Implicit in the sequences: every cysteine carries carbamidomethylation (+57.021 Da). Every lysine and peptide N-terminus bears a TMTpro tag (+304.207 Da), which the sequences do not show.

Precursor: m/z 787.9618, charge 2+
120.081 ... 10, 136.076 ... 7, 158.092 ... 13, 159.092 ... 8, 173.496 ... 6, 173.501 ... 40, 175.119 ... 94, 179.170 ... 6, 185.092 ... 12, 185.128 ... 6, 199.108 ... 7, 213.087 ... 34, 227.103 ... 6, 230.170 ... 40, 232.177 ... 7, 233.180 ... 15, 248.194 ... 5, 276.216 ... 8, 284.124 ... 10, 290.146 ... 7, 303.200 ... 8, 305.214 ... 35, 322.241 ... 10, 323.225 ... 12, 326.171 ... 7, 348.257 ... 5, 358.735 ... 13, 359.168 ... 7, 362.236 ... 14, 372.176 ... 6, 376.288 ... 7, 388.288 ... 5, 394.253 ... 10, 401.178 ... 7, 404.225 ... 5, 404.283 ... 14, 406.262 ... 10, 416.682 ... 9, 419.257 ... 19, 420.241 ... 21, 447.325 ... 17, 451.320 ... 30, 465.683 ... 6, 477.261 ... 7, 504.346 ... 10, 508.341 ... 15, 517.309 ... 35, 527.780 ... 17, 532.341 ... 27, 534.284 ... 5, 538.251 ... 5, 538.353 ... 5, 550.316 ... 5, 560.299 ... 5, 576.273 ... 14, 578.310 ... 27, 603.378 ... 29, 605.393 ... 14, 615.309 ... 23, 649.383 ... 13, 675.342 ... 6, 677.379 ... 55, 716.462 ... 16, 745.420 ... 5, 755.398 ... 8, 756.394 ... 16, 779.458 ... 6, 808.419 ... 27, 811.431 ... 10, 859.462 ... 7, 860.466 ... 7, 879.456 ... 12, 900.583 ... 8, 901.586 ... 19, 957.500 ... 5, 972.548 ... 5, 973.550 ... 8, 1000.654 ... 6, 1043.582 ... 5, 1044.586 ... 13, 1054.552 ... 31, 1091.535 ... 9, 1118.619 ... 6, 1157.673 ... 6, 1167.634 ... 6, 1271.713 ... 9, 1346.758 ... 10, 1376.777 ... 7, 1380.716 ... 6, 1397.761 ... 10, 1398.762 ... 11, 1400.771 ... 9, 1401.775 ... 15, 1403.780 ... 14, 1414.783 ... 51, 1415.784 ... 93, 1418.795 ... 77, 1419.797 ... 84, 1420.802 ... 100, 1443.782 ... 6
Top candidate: GGLALALVGTQDR
Posterior probability: 99%
Not ruled out: none
PTMs: only the fixed ones | Elemental formula: C62[13C]7H120N18[15N]2O21 | Calculated mass: 1573.9112 Da | Mass error: -1.4 ppm | Explained intensity: 19% | Bonds covered: 9 of 12 | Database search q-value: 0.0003 | From protein: Arf-GAP with GTPase, ANK repeat and PH domain-containing protein 2 (Agap2, Q8CGU4) | Protein positions: 500-512 | Protein's organism: Rattus norvegicus | Measured neutral mass: 1573.909 Da | Order not shown by the fragments: A6-L7, G9-Q11
Peak labels:
175.119,y1
305.214,intact tag
603.378,b4
532.341,b3
419.257,b2
716.462,b5
362.236,b1
576.273,y5
158.092,y1-NH3
504.346,a3
900.583,b7
860.466,y8 isotope
859.462,y8
401.178,y3-NH3
290.146,y2
675.342,y6
972.548,y9
1043.582,y10

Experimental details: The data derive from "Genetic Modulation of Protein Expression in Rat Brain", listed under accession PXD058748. Sample source (organism): Rattus norvegicus. Conditions of this sample: material: whole brain. Proteins were subjected to digestion with trypsin. How were the spectra acquired? On Orbitrap Fusion, using HCD.